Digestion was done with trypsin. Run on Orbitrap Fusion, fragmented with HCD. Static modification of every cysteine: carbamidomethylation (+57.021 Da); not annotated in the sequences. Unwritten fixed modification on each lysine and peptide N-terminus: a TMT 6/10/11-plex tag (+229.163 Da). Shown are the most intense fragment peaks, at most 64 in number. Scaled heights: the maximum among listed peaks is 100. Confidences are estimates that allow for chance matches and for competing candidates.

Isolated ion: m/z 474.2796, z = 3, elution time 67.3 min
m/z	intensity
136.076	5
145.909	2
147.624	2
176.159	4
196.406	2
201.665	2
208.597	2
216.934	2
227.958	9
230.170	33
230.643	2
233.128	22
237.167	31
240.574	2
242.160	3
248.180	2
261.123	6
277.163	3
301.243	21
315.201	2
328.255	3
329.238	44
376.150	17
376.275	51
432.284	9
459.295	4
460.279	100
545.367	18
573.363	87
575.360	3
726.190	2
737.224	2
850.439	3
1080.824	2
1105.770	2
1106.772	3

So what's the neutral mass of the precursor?
1419.817 Da, the result of (m/z minus 1.00728) times 3.

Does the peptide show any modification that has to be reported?
No, nothing to report.

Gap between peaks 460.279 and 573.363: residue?
The residue mass of leucine or isoleucine (L/I) is 113.084, which matches the gap of 113.084.

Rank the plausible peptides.
VMLPYDPK
Certainty: probable, 90%

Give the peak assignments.
Imm-Y 136.076; tag ion 230.170; int PY-CO 233.128; y2²⁺ 237.167; int PY 261.123; a1 301.243; b1 329.238; int PYD 376.150; y1 376.275; a2 432.284; b2 460.279; a3 545.367; b3 573.363